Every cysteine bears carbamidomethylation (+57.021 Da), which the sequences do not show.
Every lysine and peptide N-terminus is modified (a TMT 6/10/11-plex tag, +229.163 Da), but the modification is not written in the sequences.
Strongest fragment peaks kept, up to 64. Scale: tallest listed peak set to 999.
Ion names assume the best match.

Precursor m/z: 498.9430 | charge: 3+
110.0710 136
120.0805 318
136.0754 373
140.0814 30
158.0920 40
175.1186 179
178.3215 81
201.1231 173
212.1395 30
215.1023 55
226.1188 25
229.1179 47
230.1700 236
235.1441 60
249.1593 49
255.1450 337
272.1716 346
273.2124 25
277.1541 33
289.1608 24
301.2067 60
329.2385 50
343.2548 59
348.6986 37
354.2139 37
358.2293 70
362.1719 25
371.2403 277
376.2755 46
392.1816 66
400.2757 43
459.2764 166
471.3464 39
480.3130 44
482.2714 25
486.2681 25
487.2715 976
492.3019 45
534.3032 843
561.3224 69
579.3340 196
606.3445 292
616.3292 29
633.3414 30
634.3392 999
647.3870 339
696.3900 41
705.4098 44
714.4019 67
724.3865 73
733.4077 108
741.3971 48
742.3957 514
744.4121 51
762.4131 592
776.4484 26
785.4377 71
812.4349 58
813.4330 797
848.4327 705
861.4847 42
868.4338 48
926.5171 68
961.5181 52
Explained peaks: 120.0805 = imm(F), 136.0754 = imm(Y), 158.0920 = y1-NH3, 175.1186 = y1, 201.1231 = internal DL-CO, 215.1023 = internal VD, 229.1179 = internal DL, 230.1700 = tag ion, 249.1593 = internal LY-CO, 255.1450 = y2-NH3, 272.1716 = y2, 273.2124 = a1, 277.1541 = internal LY, 301.2067 = b1, 354.2139 = y3-NH3, 358.2293 = b2, 362.1719 = internal FVD, 371.2403 = y3, 392.1816 = internal DLY, 459.2764 = a3, 487.2715 = b3, 534.3032 = y4, 606.3445 = a4, 616.3292 = b4-H2O, 634.3392 = b4, 647.3870 = y5, 705.4098 = a5, 733.4077 = b5, 762.4131 = y6, 848.4327 = b6, 861.4847 = y7, 961.5181 = b7
Peptide candidates:
* AGEFVDLYVPR	near certain
Mass error: -0.6 ppm; Bonds covered: 10 of 10; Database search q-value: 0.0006; Protein match: Small ribosomal subunit protein eS21 (RPS21, P63220); Location: 5-15; Neutral mass: 1493.807 Da

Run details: Material from Homo sapiens was analysed. Sample details: material: cultured cells. The protease used was trypsin. Fragmentation: HCD; instrument: Orbitrap Fusion Lumos.